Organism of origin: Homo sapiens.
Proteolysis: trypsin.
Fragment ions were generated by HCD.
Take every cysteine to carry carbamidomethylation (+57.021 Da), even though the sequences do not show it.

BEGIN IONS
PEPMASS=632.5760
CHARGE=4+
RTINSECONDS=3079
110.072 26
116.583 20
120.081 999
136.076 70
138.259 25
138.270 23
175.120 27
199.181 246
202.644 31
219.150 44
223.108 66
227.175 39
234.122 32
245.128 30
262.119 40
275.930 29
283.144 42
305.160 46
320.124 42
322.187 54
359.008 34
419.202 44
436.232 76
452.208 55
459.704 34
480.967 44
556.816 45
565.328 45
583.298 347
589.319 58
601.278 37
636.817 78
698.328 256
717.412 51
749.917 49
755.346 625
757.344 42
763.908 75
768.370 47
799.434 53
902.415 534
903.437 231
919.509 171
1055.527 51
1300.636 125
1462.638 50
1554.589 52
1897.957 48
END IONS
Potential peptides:
* IIDQRFEKVSYFVFGDFNFR (prob. 0.99)
Calculated monoisotopic mass: 2526.2696 Da
Bonds covered: 10 of 19
From protein: Inositol polyphosphate-5-phosphatase A (INPP5A, Q14642)
Residues: 217-236
Order taken from the database: D3-V9, S10-F12
Peak assignments: 120.081 is immonium F; 136.076 is immonium Y; 175.120 is y1; 199.181 is a2; 227.175 is b2; 234.122 is internal-FN-CO; 262.119 is internal-FN; 305.160 is y2-NH3; 320.124 is internal-FGD; 322.187 is y2; 419.202 is y3-NH3; 436.232 is y3; 556.816 is b9-NH3++; 565.328 is b9++; 583.298 is y4; 698.328 is y5; 755.346 is y6; 763.908 is b12++; 902.415 is y7